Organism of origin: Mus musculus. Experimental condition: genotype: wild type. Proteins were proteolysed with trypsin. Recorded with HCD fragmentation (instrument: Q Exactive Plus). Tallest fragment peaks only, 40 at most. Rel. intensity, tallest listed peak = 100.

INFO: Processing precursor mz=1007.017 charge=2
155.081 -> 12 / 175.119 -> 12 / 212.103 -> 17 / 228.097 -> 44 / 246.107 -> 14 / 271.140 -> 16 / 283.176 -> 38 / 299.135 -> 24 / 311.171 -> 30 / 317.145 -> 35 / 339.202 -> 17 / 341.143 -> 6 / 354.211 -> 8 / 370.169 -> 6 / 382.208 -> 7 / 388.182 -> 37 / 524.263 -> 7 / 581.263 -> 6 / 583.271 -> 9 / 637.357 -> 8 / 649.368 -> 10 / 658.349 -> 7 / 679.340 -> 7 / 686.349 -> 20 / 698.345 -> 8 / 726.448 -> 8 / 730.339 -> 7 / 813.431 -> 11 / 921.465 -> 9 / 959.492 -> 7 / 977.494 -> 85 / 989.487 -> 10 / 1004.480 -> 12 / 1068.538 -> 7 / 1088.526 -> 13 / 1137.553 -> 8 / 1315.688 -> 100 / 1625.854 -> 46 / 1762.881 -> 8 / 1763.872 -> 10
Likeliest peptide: (cam)-TSAAPGGVPLQPQDLEFTK (35%)
Observed mass: 2012.019 Da
Peak identities: y11+ at 1315.688 | y8+ at 977.494 | y15+ at 1625.854 | b2-H2O+ at 228.097 | b4+ at 388.182 | b3+ at 317.145 | PGGV internal at 311.171 | b3-H2O+ at 299.135 | PGG internal at 212.103 | PLQ internal at 339.202 | b2+ at 246.107 | y9-NH3+ at 1088.526 | PG internal at 155.081 | y15++ at 813.431 | PQDLE internal at 583.271 | b8+ at 698.345 | y5+ at 637.357 | y11++ at 658.349 | PLQPQD internal at 679.340 | y8-H2O+ at 959.492 | PQDLEF internal at 730.339 | PQD internal at 341.143 | b7-H2O+ at 581.263 | b4-H2O+ at 370.169